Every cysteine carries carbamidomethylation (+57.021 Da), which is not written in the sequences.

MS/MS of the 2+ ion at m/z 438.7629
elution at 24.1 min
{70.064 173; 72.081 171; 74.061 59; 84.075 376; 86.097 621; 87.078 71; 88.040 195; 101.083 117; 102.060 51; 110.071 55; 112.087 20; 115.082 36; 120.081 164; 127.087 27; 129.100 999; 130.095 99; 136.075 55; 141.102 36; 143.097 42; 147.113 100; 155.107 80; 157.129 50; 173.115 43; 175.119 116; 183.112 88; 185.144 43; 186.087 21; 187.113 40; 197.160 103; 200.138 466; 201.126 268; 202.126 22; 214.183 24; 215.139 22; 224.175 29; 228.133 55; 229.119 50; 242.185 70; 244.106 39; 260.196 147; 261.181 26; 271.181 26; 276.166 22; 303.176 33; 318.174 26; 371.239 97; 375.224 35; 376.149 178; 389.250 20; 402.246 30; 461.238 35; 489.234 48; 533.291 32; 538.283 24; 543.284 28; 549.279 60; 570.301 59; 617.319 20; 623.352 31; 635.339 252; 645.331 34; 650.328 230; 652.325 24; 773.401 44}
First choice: KIPYDIK (confidence 0.98)
Calculated monoisotopic mass: 875.5117 Da
Error: -0.5 ppm
Share of listed intensity explained: 45%
Backbone bonds with an ion: 5 of 6
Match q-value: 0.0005
Labelled peaks: 70.064: Imm-P | 86.097: Imm-L/I | 88.040: Imm-D | 129.100: y1-H2O | 136.075: Imm-Y | 147.113: y1 | 224.175: b2-H2O | 242.185: b2 | 260.196: y2 | 318.174: y5++ | 375.224: y3 | 376.149: internal PYD | 489.234: internal IPYD | 538.283: y4 | 617.319: b5 | 635.339: y5

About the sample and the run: Species sampled: Musa AAB Group. Experimental condition: material: fruit pulp; extract: phenol extraction, ammonium acetate precipitation, tryptic digest. Protein cleavage by trypsin. The peptides were measured on Q Exactive.